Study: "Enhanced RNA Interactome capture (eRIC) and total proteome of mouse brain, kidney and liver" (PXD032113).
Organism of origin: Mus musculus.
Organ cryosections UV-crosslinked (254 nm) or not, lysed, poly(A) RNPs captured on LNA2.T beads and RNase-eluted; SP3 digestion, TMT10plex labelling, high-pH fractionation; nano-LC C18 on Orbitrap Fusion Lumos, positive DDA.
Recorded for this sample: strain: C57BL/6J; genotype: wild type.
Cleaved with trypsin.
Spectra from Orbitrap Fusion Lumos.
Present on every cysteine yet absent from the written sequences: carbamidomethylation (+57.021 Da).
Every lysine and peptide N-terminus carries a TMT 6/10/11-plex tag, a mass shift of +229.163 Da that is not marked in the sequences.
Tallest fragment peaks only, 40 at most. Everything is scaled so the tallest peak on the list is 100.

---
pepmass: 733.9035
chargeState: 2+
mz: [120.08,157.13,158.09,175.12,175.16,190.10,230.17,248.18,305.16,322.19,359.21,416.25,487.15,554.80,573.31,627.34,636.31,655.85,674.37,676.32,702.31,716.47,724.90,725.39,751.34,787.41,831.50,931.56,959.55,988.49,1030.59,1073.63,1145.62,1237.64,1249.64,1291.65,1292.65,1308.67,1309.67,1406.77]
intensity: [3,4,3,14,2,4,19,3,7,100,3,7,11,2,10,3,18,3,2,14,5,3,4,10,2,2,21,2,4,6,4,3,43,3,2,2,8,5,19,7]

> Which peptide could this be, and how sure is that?
EKDQADFR (prob. 0.99)

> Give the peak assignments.
322.19: y2, 1145.62: b6, 831.50: b3, 230.17: tag ion, 636.31: y5, 175.12: y1, 573.31: b6^2, 725.39: precursor-NH3^2, 305.16: y2-NH3, 724.90: precursor-H2O^2, 1030.59: b5, 959.55: b4, 359.21: b1, 120.08: immonium F, 158.09: y1-NH3, 716.47: b2, 554.80: y7^2, 931.56: a4, 751.34: y6

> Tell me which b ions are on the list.
b1, b2, b3, b4, b5 and b6.

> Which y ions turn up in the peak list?
y1, y2, y5, y6 and y7.

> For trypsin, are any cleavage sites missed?
1, C-terminal to K2.

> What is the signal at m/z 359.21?
You are looking at b1 at m/z 359.21, which corresponds to the first residue (E), charge 1+.